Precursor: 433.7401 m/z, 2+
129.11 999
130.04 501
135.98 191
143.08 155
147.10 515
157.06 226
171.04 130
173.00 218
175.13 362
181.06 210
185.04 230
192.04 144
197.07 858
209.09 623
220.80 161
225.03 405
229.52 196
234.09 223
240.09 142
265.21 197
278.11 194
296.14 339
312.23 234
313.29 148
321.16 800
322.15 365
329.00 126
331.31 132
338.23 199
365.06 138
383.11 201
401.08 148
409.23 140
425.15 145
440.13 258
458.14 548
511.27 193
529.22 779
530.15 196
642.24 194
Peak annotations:
y1 147.10
y2 234.09
y3 321.16
y4 458.14
y5 529.22
y6 642.24
b2 225.03
b3 338.23
b4 409.23
y1-H2O 129.11
y4-H2O 440.13
a2 197.07
y5 iso1 530.15
Leading candidate: [-17.0265]-QIIAHSSK, 99%
Mods: cyclisation to pyroglutamate on the N-terminus
Calculated monoisotopic mass: 865.4658 Da
Error: -0.1 ppm
Explained intensity: 50%
Bond coverage: 6 of 7
Measured neutral mass: 865.466 Da
Residues the ladder does not order: Q1-I2

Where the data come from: The sample comes from Rattus norvegicus. The sample: strain: Sprague Dawley; material: ventral tegmental area tissue; extract: RIPA lysate, SDS-PAGE in-gel trypsin digest. Instrument: Orbitrap Fusion Lumos. MS2 resolution: low (0.5 m/z tolerance).